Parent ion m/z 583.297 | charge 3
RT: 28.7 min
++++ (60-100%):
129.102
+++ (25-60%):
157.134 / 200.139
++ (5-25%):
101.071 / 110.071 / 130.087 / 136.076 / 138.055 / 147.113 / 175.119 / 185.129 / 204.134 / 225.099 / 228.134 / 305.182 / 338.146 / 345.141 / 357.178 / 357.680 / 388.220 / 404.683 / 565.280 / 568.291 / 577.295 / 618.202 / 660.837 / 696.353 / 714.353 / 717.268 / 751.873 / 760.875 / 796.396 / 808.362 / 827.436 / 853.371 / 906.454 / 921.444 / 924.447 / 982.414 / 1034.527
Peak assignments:
147.113 y1 +K
204.134 y2 +G
305.182 y3 +T
577.295 y7
714.353 y8 +H
357.680 y8++
827.436 y9 +I
660.837 y13++
696.353 y14++ +A
760.875 y15++ +E
796.396 y16++ +A
228.134 b2 +(+57.02)-VA
357.178 b3 +E
808.362 b7
404.683 b7++
921.444 b8 +I
1034.527 b9 +I
130.087 y1-NH3
751.873 y15-H2O++
129.102 a1
200.139 a2
338.146 int. EAH
110.071 imm(H)
Likeliest peptide: (+57.02)-VAEAHENIIHGSGATGK, probability 85%
Molecular formula: C73H118N24O26 | Theoretical neutral mass: 1746.8649 Da | Intensity explained: 71% | Bonds covered: 11 of 16 | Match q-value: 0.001 | Taxon: Homo sapiens | Observed mass: 1746.869 Da | Order not fixed by the main ion series: H5-N7, G11-A14

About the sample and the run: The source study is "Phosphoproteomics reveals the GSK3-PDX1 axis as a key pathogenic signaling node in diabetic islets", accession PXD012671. The study covers Homo sapiens and Mus musculus. Experimental condition: material: pancreatic islets. The peptides result from digestion with trypsin. Instrument and fragmentation method: Q Exactive, HCD.